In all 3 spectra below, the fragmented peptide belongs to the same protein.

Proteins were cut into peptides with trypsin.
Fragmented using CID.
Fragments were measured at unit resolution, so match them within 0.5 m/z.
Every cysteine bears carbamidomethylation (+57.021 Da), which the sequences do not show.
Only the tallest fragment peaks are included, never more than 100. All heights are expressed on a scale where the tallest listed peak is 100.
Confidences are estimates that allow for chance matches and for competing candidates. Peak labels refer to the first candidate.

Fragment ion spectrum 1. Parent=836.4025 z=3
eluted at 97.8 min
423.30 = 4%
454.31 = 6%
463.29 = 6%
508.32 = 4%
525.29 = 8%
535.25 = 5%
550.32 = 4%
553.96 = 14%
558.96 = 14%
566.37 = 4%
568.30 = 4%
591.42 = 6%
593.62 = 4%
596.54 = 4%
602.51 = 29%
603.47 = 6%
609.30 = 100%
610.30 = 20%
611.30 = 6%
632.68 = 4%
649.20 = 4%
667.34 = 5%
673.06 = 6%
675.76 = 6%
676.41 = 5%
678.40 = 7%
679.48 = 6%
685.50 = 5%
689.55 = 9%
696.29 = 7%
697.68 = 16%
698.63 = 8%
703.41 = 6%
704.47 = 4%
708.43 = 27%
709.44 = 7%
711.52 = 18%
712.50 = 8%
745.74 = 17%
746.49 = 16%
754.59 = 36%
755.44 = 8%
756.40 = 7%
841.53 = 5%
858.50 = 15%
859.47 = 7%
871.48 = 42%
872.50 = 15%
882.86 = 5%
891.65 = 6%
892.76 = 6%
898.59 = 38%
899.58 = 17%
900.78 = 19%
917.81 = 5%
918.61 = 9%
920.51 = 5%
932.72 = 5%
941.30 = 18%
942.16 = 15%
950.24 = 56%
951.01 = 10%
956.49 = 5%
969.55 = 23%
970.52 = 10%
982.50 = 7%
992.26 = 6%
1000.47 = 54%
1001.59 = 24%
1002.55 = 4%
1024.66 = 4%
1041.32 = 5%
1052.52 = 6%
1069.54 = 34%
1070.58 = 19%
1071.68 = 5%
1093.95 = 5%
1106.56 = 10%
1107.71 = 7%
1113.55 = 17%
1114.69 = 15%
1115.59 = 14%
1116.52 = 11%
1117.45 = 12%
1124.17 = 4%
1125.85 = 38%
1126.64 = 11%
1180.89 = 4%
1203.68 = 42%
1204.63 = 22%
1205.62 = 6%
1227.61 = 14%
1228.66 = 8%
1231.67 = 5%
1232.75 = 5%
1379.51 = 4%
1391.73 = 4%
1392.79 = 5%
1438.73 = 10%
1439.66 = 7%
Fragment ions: {"b(5)-NH3": 508.32, "b(5)": 525.29, "y(5)": 609.30, "y(5) isotope": 610.30, "b(13) 2+": 697.68, "y(6)": 708.43, "y(6) isotope": 709.44, "b(14) 2+": 754.59, "b(8)": 858.50, "b(8) isotope": 859.47, "y(7)": 871.48, "y(7) isotope": 872.50, "b(16) 2+": 900.78, "b(17) 2+": 950.24, "y(16) 2+": 956.49, "y(8)-H2O": 982.50, "y(8)": 1000.47, "y(8) isotope": 1001.59, "b(10)-NH3": 1052.52, "b(10)": 1069.54, "b(10) isotope": 1070.58, "y(9)": 1113.55, "y(9) isotope": 1114.69, "y(20) 2+": 1125.85, "y(10)": 1227.61, "y(10) isotope": 1228.66, "y(12)": 1438.73, "y(12) isotope": 1439.66}
Sequences that fit:
  KEPGLADM(ox)PNPNNLEYVPSYDK | confident, 99%

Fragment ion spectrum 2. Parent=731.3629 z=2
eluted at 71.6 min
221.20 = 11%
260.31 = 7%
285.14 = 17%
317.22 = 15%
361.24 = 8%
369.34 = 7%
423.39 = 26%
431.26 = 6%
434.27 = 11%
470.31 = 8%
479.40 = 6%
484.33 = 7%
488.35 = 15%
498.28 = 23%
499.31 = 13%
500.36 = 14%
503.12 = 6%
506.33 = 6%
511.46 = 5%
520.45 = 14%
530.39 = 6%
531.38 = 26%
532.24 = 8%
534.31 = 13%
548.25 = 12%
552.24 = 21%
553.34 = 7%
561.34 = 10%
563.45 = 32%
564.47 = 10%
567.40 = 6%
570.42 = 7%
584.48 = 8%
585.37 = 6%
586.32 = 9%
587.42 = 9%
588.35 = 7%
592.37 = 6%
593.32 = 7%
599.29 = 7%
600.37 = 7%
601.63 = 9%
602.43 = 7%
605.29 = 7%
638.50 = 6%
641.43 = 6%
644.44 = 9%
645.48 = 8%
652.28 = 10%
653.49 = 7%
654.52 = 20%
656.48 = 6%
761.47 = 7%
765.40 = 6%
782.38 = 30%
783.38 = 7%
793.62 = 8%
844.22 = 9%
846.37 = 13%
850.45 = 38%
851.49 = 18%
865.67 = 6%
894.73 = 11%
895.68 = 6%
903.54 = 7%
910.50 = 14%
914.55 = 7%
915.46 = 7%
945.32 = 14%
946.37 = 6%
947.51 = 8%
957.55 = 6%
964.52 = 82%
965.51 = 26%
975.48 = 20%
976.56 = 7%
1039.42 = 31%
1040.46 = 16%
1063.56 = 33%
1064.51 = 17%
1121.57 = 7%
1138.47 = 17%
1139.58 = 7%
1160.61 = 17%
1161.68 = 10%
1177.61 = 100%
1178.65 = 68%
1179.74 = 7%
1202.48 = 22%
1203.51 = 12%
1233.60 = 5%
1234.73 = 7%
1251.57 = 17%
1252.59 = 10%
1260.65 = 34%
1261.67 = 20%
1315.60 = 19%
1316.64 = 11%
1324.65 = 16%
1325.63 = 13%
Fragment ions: {"y(2)": 260.31, "b(2)": 285.14, "y(3)": 423.39, "a(4)": 470.31, "b(4)": 498.28, "y(4)-H2O": 534.31, "y(4)": 552.24, "y(4) isotope": 553.34, "b(6)-NH3": 652.28, "b(7)-NH3": 765.40, "b(7)": 782.38, "b(7) isotope": 783.38, "y(7)": 850.45, "y(7) isotope": 851.49, "b(8)": 910.50, "y(8)-NH3": 947.51, "y(8)": 964.52, "y(8) isotope": 965.51, "b(9)": 1039.42, "b(9) isotope": 1040.46, "y(9)": 1063.56, "y(9) isotope": 1064.51, "y(10)-NH3": 1160.61, "y(10)-NH3 isotope": 1161.68, "y(10)": 1177.61, "y(10) isotope": 1178.65, "b(10)": 1202.48, "b(10) isotope": 1203.51, "b(11)": 1315.60, "b(11) isotope": 1316.64, "y(11)": 1324.65, "y(11) isotope": 1325.63}
Sequences that fit:
  HM(ox)NVNGIQEYLK | confident, 99%

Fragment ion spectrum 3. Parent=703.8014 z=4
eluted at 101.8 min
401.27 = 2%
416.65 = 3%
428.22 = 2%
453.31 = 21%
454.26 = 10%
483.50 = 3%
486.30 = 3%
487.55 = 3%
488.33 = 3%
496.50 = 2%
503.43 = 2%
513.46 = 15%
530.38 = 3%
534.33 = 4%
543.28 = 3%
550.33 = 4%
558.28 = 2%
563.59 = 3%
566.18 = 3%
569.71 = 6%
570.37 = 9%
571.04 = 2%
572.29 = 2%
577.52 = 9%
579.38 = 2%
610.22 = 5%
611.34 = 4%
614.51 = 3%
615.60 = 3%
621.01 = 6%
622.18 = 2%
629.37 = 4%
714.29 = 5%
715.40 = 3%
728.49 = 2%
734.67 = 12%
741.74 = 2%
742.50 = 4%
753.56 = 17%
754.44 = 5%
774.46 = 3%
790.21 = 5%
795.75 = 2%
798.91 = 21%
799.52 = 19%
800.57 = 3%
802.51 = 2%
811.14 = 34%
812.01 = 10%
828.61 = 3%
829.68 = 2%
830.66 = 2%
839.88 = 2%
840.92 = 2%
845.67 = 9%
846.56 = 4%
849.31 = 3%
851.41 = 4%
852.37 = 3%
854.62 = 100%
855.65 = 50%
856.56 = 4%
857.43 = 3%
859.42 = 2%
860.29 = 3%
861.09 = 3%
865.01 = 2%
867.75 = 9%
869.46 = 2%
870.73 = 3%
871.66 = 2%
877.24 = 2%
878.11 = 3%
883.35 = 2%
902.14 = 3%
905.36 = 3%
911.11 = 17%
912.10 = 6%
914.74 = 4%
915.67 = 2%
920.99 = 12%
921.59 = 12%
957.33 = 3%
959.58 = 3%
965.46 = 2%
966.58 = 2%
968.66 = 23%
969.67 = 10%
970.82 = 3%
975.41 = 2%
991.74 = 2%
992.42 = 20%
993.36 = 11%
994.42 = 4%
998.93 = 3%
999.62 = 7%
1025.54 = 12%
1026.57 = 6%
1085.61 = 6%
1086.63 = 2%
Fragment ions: {"b(4)": 428.22, "b(5)": 543.28, "b(7)": 714.29, "b(7) isotope": 715.40, "y(12) 2+": 753.56, "y(13) 2+": 811.14, "y(14) 2+": 854.62, "b(8)": 877.24, "y(15) 2+": 911.11, "y(16) 2+": 968.66, "b(9)": 992.42, "b(9) isotope": 993.36}
Sequences that fit:
  SPQDDNGYDISDYQDIHHEFGTMK | confident, 99%

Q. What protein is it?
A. Alpha-amylase (B9G79_07785, A0A1Z3N7P8, Bdellovibrio bacteriovorus).

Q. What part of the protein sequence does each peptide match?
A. SPQDDNGYDISDYQDIHHEFGTMK (59-82), KEPGLADMPNPNNLEYVPSYDK (209-230), HMNVNGIQEYLK (231-242).

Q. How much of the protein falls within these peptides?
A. 58 of its 557 residues (10%).